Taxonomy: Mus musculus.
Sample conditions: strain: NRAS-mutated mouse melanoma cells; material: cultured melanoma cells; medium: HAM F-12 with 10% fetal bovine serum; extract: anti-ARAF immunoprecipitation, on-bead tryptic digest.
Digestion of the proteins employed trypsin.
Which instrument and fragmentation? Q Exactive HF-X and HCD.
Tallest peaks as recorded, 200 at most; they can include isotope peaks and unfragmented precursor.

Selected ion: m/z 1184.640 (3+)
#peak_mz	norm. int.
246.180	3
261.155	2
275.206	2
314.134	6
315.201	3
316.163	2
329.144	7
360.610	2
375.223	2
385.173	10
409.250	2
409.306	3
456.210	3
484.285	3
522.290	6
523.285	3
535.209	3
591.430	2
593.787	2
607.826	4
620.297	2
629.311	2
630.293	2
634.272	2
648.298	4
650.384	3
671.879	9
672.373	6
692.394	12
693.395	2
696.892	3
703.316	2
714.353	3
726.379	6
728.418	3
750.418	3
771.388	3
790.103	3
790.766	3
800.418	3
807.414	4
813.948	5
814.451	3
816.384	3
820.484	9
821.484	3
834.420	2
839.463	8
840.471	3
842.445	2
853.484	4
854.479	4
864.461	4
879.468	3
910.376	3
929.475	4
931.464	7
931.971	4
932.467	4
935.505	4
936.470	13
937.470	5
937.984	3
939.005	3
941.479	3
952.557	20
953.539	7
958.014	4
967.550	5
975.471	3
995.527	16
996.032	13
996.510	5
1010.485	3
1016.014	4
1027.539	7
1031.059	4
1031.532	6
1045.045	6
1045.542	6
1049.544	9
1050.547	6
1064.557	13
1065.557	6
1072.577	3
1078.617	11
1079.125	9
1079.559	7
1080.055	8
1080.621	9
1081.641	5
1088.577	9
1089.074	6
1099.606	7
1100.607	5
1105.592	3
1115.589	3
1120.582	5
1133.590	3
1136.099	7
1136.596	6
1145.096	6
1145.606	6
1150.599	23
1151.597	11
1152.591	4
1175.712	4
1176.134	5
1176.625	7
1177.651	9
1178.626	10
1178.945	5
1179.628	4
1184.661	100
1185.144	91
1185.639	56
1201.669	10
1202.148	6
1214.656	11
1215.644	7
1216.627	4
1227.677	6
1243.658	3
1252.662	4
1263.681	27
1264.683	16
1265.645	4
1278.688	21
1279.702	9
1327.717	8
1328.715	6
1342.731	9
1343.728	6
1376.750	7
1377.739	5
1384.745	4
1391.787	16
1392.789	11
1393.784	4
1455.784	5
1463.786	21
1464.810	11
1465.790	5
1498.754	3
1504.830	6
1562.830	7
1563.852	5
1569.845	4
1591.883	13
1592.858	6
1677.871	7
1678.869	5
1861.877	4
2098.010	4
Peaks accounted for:
246.180	y2 +VK
375.223	y3 +E
522.290	y4 +F
692.394	y6 +GI
807.414	y7 +D
936.470	y8 +E
1049.544	y9 +I
1150.599	y10 +T
1263.681	y11 +L
1376.750	y12 +I
1463.786	y13 +S
1562.830	y14 +V
1677.871	y15 +D
839.463	y15²⁺
1105.592	y21²⁺
854.479	b8
967.550	b9 +L
484.285	b9²⁺
1342.731	b12 +IFD
671.879	b12²⁺
728.418	b13²⁺ +L
1569.845	b15 +GG
813.948	b16²⁺ +G
864.461	b17²⁺ +T
995.527	b19²⁺ +FD
1045.045	b20²⁺ +V
1088.577	b21²⁺ +S
1145.096	b22²⁺ +I
1201.669	b23²⁺ +L
1031.532	y9-H2O
1133.590	y10-NH3
929.475	b18-NH3²⁺
1079.559	b21-H2O²⁺
1136.099	b22-H2O²⁺
1243.658	b24-NH3²⁺
1178.626	precursor-H2O³⁺
1178.945	precursor-NH3³⁺
693.395	y6 M+1
814.451	b16²⁺ M+1
937.470	y8 M+1
996.032	b19²⁺ M+1
1045.542	b20²⁺ M+1
1050.547	y9 M+1
1080.055	b21-H2O²⁺ M+1
1089.074	b21²⁺ M+1
1136.596	b22-H2O²⁺ M+1
1145.606	b22²⁺ M+1
1151.597	y10 M+1
1152.591	y10 M+2
1264.683	y11 M+1
1343.728	b12 M+1
1678.869	y15 M+1
Potential peptides:
1. KVGAERNVLIFDLGGGTFDVSILTIEDGIFEVK (confidence 0.99)
Elemental formula: C162H259N39O50
Matched intensity: 34%
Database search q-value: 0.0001
From protein: Heat shock cognate 71 kDa protein (Hspa8, P63017)
Species: Mus musculus
Residues the ladder does not order: K1-V8, I10-D12, G28-I29, V32-K33